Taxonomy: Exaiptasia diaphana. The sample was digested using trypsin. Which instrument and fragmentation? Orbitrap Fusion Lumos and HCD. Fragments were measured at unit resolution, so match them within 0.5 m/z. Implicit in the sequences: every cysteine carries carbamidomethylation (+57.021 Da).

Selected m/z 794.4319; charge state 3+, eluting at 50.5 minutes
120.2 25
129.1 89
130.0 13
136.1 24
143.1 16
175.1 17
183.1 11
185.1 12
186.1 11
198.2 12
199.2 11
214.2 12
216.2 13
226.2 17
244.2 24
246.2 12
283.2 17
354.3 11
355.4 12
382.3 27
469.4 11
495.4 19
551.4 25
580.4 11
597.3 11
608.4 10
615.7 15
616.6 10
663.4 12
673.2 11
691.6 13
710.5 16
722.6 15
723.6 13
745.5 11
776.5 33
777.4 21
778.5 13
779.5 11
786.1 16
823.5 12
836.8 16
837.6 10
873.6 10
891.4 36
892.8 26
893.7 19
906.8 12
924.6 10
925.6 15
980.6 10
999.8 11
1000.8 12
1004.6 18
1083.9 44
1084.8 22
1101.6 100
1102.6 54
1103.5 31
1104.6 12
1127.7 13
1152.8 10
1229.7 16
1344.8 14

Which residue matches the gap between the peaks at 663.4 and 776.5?
The peaks are 113.1 apart, matching leucine or isoleucine (L/I) with residue mass 113.1.

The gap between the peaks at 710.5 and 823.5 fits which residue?
With a residue mass of 113.1, leucine or isoleucine (L/I) matches the gap of 113.0.

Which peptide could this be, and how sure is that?
KSPANVIITLDKPLDLQCEAR - 0.99

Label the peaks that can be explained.
y1 (175.1) | b2-H2O (198.2) | b2 (216.2) | y2 (246.2) | y9^2 (551.4) | b6-NH3 (580.4) | b6 (597.3) | y10^2 (615.7) | y5 (663.4) | y11^2 (673.2) | b7 (710.5) | y6 (776.5) | y6 13C (777.4) | b8 (823.5) | y14^2 (836.8) | y7 (891.4) | b9 (924.6) | y17^2 (999.8) | y19^2 (1083.9) | y9 (1101.6) | y9 13C (1102.6) | b11 (1152.8) | y10 (1229.7) | y11 (1344.8)